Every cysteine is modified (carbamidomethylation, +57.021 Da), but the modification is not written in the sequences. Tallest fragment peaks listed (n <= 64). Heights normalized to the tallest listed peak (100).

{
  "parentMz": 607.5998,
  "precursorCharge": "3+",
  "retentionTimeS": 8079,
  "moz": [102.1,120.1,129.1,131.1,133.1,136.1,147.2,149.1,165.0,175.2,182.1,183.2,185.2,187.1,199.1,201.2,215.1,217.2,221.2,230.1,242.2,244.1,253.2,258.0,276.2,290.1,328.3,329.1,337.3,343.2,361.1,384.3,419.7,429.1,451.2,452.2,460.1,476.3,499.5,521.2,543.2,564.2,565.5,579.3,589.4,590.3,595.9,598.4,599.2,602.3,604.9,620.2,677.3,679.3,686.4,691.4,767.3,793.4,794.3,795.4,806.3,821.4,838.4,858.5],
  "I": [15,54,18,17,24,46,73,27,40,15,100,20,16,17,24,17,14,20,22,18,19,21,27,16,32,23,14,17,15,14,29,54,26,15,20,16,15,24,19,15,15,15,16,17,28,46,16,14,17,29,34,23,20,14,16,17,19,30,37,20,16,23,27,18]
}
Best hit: FQSSAVM(+15.99)ALQEACEAY (90%)
PTMs: oxidation on M7
Chemical formula: C77H117N19O28S2
Theoretical neutral mass: 1819.7757 Da
Matched intensity: 27%
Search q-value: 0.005
Stretches of unproven order: F1-Q2, S3-M7, Q10-E11, A12-E14
Peaks accounted for: 120.1 is immonium F, 136.1 is immonium Y, 182.1 is y1, 253.2 is y2, 276.2 is b2, 384.3 is b7 2+, 419.7 is b8 2+, 476.3 is b9 2+, 604.9 is b11 2+, 838.4 is b8

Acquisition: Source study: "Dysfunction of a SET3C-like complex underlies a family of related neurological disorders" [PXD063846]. The biological source of the sample is Mus musculus. The protein sample was treated with trypsin for digestion. Method used for fragmentation: HCD. Expect fragment mass errors of up to 0.5 m/z.